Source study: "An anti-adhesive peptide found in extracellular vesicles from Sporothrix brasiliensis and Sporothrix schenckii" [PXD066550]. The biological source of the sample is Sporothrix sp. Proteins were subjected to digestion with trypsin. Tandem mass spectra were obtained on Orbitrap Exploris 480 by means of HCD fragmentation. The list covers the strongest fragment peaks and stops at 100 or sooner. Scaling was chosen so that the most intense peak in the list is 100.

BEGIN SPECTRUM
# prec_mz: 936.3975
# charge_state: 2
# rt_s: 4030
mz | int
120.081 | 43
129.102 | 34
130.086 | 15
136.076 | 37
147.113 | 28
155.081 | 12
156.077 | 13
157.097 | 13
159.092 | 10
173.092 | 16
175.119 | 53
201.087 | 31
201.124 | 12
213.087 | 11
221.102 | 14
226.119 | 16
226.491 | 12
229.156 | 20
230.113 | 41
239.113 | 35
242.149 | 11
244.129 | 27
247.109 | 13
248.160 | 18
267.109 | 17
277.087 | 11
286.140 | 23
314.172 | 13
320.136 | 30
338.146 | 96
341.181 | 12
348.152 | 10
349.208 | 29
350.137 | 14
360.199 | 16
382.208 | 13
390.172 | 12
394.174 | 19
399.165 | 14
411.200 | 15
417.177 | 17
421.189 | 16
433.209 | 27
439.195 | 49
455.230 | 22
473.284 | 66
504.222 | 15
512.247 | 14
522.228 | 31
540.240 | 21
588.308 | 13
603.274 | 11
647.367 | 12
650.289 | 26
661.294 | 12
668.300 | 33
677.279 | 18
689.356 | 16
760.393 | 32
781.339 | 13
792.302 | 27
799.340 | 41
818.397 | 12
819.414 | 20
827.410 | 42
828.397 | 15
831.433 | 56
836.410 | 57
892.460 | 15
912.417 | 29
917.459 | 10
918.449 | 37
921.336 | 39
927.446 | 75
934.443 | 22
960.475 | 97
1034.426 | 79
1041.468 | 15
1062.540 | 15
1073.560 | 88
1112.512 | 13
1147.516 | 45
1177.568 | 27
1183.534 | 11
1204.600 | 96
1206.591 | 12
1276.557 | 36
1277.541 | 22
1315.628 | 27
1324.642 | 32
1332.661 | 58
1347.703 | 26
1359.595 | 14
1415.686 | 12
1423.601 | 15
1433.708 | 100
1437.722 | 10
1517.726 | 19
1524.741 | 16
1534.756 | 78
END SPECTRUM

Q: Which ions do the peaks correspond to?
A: a2 129.102, imm. Y 136.076, b2 157.097, y1 175.119, b3 286.140, y3 433.209, y5 677.279, y6 792.302, y7 921.336, y8 1034.426, y9 1147.516, y10 1276.557, y11-CH4SO 1359.595, y11 1423.601

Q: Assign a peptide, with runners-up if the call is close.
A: VGEYM[Oxidation]ELLEDEDEER [99%]

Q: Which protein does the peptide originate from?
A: 60S ribosomal protein L5 (RPL5, A0ABP0CUE3, Sporothrix eucalyptigena), residues 208 to 222 (other genes whose proteins hold it: 1).